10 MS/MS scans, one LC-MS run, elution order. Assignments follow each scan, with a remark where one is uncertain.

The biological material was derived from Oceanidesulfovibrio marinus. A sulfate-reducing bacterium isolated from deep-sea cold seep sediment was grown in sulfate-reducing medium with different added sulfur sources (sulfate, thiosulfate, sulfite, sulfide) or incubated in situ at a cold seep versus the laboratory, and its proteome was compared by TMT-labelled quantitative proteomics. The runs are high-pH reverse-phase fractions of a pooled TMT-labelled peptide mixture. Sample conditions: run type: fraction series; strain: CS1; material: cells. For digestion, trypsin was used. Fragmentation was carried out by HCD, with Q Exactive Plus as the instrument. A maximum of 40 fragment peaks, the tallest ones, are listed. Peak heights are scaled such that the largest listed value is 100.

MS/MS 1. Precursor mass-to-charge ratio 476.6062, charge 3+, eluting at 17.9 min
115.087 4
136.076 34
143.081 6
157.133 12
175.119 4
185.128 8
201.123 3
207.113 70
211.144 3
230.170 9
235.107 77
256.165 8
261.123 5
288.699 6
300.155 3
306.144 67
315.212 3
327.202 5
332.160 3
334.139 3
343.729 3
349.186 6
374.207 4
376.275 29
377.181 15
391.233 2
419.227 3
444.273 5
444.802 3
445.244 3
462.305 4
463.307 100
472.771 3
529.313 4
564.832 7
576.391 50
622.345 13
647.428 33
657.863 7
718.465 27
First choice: LADALEEK[+229.1629]PGR
Chance of being right: 0.90
Competing matches: n/a
Fragment ions:
m/z 157.133: a2
m/z 175.119: y1
m/z 185.128: b2
m/z 230.170: tag ion
m/z 300.155: b3
m/z 343.729: y4²⁺
m/z 472.771: y6²⁺
m/z 529.313: y7²⁺
m/z 564.832: y8²⁺
m/z 622.345: y9²⁺
m/z 657.863: y10²⁺

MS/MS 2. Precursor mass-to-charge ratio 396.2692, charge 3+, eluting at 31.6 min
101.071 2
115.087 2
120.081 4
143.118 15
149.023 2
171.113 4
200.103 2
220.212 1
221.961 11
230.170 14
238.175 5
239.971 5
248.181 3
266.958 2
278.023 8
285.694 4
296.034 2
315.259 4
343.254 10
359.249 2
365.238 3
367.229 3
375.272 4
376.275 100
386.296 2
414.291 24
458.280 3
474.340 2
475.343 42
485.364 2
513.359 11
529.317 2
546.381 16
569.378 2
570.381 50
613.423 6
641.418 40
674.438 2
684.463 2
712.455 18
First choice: [+229.1629]-IAVGAAVK[+229.1629]
Chance of being right: 0.99
Competing matches: n/a
Fragment ions:
m/z 143.118: int(AV-CO)
m/z 171.113: int(AV)
m/z 200.103: int(GAA)
m/z 230.170: tag ion
m/z 238.175: y2²⁺
m/z 315.259: a1
m/z 343.254: b1
m/z 359.249: y1-NH3
m/z 376.275: y1
m/z 386.296: a2
m/z 414.291: b2
m/z 475.343: y2
m/z 485.364: a3
m/z 513.359: b3
m/z 546.381: y3
m/z 570.381: b4
m/z 613.423: a5
m/z 641.418: b5
m/z 674.438: y5
m/z 684.463: a6
m/z 712.455: b6

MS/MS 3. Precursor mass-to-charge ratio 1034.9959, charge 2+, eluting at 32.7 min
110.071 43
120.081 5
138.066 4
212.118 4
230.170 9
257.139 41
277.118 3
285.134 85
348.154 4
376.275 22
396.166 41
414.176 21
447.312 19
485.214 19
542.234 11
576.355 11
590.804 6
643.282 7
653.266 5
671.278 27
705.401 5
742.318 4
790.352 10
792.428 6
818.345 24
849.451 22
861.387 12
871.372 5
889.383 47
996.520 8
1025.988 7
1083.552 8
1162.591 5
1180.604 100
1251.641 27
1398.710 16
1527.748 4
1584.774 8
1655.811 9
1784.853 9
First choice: HFEAGEFAPSFGSEEAK[+229.1629]
Chance of being right: 0.99
Competing matches: n/a
Fragment ions:
m/z 110.071: H immonium
m/z 120.081: F immonium
m/z 230.170: tag ion
m/z 257.139: a2
m/z 277.118: int(FE)
m/z 285.134: b2
m/z 348.154: int(FEA)
m/z 376.275: y1
m/z 396.166: b3-H2O
m/z 414.176: b3
m/z 447.312: y2
m/z 485.214: b4
m/z 542.234: b5
m/z 576.355: y3
m/z 590.804: y9²⁺
m/z 643.282: a6
m/z 653.266: b6-H2O
m/z 671.278: b6
m/z 705.401: y4
m/z 790.352: a7
m/z 792.428: y5
m/z 818.345: b7
m/z 849.451: y6
m/z 861.387: a8
m/z 871.372: b8-H2O
m/z 889.383: b8
m/z 996.520: y7
m/z 1025.988: parent-H2O²⁺
m/z 1083.552: y8
m/z 1162.591: y9-H2O
m/z 1180.604: y9
m/z 1251.641: y10
m/z 1398.710: y11
m/z 1527.748: y12
m/z 1584.774: y13
m/z 1655.811: y14
m/z 1784.853: y15

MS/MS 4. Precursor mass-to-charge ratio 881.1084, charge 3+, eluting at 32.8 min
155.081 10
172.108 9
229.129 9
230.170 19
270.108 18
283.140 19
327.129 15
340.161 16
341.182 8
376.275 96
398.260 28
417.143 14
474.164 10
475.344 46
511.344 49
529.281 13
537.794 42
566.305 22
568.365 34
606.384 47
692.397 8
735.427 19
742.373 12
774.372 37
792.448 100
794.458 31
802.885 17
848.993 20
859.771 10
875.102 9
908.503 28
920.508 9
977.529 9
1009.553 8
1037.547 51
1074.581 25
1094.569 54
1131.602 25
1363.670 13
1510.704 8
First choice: [+229.1629]-PALGPENEGPGDM[+15.9949]GPGQGEMVK[+229.1629]
Chance of being right: 0.98
Competing matches: n/a
Fragment ions:
m/z 155.081: int(GP)
m/z 230.170: tag ion
m/z 270.108: int(PGD)
m/z 283.140: int(PGQ)
m/z 327.129: int(GPGD)
m/z 340.161: int(GPGQ)
m/z 376.275: y1
m/z 398.260: b2
m/z 417.143: int(PGDM[+15.9949])
m/z 474.164: int(PGDM[+15.9949]G)
m/z 475.344: y2
m/z 511.344: b3
m/z 529.281: y8-NH3²⁺
m/z 537.794: y8²⁺
m/z 566.305: y9²⁺
m/z 568.365: b4
m/z 606.384: y3
m/z 735.427: y4
m/z 742.373: y13-CH4SO²⁺
m/z 774.372: y13²⁺
m/z 792.448: y5
m/z 794.458: b6
m/z 802.885: y14²⁺
m/z 859.771: parent-CH4SO³⁺
m/z 875.102: parent-H2O³⁺
m/z 908.503: b7
m/z 920.508: y6
m/z 977.529: y7
m/z 1009.553: a8
m/z 1037.547: b8
m/z 1074.581: y8
m/z 1094.569: b9
m/z 1131.602: y9
m/z 1363.670: b12
m/z 1510.704: b13

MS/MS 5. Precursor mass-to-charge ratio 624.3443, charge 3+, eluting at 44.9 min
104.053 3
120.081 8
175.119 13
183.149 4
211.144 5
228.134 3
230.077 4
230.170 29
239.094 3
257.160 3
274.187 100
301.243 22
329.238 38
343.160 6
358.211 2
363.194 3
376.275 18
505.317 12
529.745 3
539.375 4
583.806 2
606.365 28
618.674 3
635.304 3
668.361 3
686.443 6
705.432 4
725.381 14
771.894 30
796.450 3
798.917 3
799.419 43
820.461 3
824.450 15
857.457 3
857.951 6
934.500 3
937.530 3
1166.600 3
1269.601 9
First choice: [+229.1629]-FYQGVLNDVTEK[+229.1629]
Chance of being right: 0.90
Competing matches: n/a
Fragment ions:
m/z 120.081: F immonium
m/z 230.170: tag ion
m/z 343.160: int(LND)
m/z 376.275: y1
m/z 505.317: y2
m/z 606.365: y3
m/z 618.674: parent-NH3³⁺
m/z 668.361: b3
m/z 705.432: y4
m/z 725.381: b4
m/z 796.450: a5
m/z 820.461: y5
m/z 824.450: b5
m/z 934.500: y6
m/z 937.530: b6
m/z 1166.600: b8

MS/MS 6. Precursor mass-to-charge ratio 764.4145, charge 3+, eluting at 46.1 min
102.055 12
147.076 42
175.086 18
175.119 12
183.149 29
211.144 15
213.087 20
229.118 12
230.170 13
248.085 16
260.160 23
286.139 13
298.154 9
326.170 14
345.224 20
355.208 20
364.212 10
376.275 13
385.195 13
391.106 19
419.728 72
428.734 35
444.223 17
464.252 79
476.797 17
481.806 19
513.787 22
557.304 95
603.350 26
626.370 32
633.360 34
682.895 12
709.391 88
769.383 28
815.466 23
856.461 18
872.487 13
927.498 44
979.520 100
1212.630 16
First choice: [+229.1629]-EPAVTEAVEGVPLPDPDAVR via the M+1 peak
Chance of being right: 0.90
Competing matches: n/a
Fragment ions:
m/z 102.055: E immonium
m/z 175.119: y1
m/z 230.170: tag ion
m/z 286.139: int(VEG)
m/z 326.170: int(LPD)
m/z 345.224: y3
m/z 385.195: y7²⁺
m/z 557.304: y5
m/z 626.370: b4
m/z 769.383: y7
m/z 856.461: b6
m/z 927.498: b7
m/z 979.520: y9
m/z 1212.630: b10

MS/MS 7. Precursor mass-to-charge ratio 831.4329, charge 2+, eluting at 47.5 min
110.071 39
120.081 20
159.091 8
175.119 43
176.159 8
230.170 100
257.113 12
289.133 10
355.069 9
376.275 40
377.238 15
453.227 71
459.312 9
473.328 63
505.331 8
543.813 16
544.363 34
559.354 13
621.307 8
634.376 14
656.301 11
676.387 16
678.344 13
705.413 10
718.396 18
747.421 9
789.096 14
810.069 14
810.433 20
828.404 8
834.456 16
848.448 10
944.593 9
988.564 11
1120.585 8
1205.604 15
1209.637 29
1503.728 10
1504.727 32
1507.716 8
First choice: K[+229.1629]FEAEFLDFMR
Chance of being right: 0.65
Competing matches: [+229.1629]-KFEAEFLDFMR, probability 0.15; something unlisted, probability 0.20
Fragment ions under the best match:
m/z 120.081: F immonium
m/z 175.119: y1
m/z 230.170: tag ion
m/z 289.133: y2-NH3
m/z 453.227: y3
m/z 505.331: b2
m/z 634.376: b3
m/z 705.413: b4
m/z 828.404: y6
m/z 834.456: b5
m/z 1209.637: b8

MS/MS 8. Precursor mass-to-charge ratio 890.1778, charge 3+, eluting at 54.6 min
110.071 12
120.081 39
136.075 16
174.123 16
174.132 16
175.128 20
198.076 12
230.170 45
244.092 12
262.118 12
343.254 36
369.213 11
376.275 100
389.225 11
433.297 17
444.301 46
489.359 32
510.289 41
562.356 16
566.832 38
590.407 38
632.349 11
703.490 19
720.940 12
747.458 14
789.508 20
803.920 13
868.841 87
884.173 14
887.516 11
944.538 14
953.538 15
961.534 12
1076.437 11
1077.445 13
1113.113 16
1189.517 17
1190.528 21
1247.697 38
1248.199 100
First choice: [+229.1629]-LTPM[+15.9949]GPGISELRPVLDNLSGK[+229.1629]
Chance of being right: 0.35
Competing matches: something unlisted, probability 0.65
Fragment ions:
m/z 230.170: tag ion
m/z 343.254: b1
m/z 376.275: y1
m/z 433.297: y2
m/z 444.301: b2
m/z 720.940: y11²⁺
m/z 747.458: y5
m/z 868.841: parent-CH4SO³⁺
m/z 884.173: parent-H2O³⁺
m/z 961.534: b16²⁺
m/z 1113.113: y19²⁺

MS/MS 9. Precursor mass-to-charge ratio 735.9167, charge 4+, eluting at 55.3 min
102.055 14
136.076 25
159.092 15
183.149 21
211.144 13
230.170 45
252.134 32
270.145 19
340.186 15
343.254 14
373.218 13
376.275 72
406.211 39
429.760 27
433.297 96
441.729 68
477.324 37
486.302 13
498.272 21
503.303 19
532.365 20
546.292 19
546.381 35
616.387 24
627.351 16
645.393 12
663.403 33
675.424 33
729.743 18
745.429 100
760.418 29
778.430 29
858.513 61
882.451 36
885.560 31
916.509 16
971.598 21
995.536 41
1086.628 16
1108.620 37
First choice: [+229.1629]-HIDTDAIIPATYLVSTDPIELGK[+229.1629]
Chance of being right: 0.90
Competing matches: n/a
Fragment ions:
m/z 102.055: E immonium
m/z 136.076: Y immonium
m/z 183.149: int(IP-CO)
m/z 211.144: int(IP)
m/z 230.170: tag ion
m/z 252.134: int(PAT-H2O)
m/z 270.145: int(PAT)
m/z 340.186: int(PIE)
m/z 376.275: y1
m/z 406.211: b5²⁺
m/z 433.297: y2
m/z 441.729: b6²⁺
m/z 498.272: b7²⁺
m/z 546.292: int(PATYL)
m/z 546.381: y3
m/z 675.424: y4
m/z 882.451: b6
m/z 885.560: y6
m/z 995.536: b7
m/z 1108.620: b8

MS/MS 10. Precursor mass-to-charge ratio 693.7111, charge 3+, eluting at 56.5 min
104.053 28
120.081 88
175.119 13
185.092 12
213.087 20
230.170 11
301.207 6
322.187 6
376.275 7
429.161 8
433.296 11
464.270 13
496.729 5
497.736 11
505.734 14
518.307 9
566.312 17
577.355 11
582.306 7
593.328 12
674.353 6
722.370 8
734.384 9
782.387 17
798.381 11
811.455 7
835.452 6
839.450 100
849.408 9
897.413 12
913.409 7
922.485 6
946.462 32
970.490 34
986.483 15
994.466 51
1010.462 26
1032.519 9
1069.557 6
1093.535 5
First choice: [+229.1629]-SLEDW[+15.9949]VGLVLEC[+57.0215]GK[+229.1629]
Chance of being right: 0.40
Competing matches: something unlisted, probability 0.60
Fragment ions:
m/z 230.170: tag ion
m/z 376.275: y1
m/z 433.296: y2
m/z 593.328: y3
m/z 674.353: b4
m/z 722.370: y4
m/z 835.452: y5
m/z 1032.519: b7